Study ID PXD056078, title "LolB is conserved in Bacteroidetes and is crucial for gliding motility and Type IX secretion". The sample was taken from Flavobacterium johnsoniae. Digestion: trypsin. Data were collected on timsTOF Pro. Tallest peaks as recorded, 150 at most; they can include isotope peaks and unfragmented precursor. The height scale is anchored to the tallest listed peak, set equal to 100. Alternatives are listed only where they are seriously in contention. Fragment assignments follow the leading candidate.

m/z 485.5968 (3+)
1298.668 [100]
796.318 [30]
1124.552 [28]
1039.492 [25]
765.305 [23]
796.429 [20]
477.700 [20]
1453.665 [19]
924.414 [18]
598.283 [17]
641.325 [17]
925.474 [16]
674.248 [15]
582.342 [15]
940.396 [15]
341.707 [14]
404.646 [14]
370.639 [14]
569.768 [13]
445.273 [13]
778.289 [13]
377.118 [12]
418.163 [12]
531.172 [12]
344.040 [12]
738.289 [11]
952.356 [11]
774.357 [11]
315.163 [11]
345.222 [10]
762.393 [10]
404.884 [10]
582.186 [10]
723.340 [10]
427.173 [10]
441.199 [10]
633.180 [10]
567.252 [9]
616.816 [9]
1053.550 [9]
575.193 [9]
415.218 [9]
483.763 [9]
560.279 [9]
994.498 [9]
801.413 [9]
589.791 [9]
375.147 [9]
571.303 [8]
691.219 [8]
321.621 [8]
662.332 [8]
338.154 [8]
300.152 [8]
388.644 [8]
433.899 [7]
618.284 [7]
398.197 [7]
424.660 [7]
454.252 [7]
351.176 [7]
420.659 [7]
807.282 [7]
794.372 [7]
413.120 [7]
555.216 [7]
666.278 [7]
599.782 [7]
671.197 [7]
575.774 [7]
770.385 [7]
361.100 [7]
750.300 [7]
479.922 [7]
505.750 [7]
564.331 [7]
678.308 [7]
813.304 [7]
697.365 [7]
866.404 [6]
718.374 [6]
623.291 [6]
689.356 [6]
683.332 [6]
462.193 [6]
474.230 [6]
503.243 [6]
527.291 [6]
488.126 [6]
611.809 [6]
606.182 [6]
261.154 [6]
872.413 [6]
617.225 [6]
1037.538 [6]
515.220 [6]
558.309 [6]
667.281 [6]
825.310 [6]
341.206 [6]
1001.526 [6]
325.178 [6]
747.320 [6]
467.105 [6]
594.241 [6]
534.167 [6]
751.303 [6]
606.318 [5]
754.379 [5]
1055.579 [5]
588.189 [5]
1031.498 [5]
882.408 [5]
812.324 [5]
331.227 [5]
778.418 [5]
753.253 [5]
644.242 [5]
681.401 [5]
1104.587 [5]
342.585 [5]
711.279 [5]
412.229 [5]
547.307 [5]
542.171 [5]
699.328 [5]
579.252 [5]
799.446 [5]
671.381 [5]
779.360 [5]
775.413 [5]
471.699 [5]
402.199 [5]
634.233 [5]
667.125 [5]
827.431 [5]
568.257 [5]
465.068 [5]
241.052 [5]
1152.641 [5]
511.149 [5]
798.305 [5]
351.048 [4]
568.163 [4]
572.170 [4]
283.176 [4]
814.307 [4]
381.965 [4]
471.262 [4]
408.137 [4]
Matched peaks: 331.227 (y3 +AIK), 445.273 (y4 +N), 582.342 (y5 +H), 681.401 (y6 +V), 341.206 (y6^2), 796.429 (y7 +D), 925.474 (y8 +E), 1053.550 (y9 +K), 527.291 (y9^2), 606.318 (y11^2 +AS), 1298.668 (y12 +S), 315.163 (b4), 402.199 (b5 +S), 774.357 (b8 +KED), 505.750 (b10^2 +VH), 1124.552 (b11 +N), 598.283 (b12^2 +A), 778.418 (y7-H2O), 641.325 (b7-H2O), 479.922 (p-NH3^3), 351.176 (VHN internal)
Possible identities:
- GVSASKEDVHNAIK - 90%
Modifications: none; Chemical formula: C61H103N19O22; Calculated mass: 1453.7525 Da; Neutral mass: 1453.769 Da